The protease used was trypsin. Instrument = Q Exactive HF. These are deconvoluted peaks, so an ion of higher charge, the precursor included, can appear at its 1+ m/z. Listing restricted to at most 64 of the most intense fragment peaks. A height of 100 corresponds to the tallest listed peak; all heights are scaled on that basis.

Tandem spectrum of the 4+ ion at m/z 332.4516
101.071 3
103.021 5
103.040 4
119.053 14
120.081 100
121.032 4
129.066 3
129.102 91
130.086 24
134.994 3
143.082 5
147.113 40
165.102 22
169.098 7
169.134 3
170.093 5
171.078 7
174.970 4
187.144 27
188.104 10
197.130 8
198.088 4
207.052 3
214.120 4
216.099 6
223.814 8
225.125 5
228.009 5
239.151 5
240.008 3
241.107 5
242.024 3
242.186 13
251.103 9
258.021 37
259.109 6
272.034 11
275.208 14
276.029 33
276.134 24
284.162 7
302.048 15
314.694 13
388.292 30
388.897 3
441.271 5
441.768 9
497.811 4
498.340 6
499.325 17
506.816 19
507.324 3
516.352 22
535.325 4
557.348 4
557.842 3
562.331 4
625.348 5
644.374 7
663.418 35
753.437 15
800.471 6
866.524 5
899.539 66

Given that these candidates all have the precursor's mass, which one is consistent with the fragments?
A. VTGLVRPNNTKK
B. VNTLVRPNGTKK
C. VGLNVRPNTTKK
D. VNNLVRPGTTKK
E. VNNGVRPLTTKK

The answer is VNTLVRPNGTKK, option B. Matched b and y ions per candidate: 3 for A, 8 for B, 3 for C, 5 for D and 5 for E.

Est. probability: 0.99
Fragment assignments:
* 129.102 = y1-H2O
* 130.086 = y1-NH3
* 147.113 = y1
* 214.120 = b2
* 275.208 = y2
* 441.271 = y8-H2O^2
* 441.768 = y8-NH3^2
* 497.811 = y9-H2O^2
* 506.816 = y9^2
* 557.348 = y10^2
* 644.374 = y6
* 800.471 = y7
* 899.539 = y8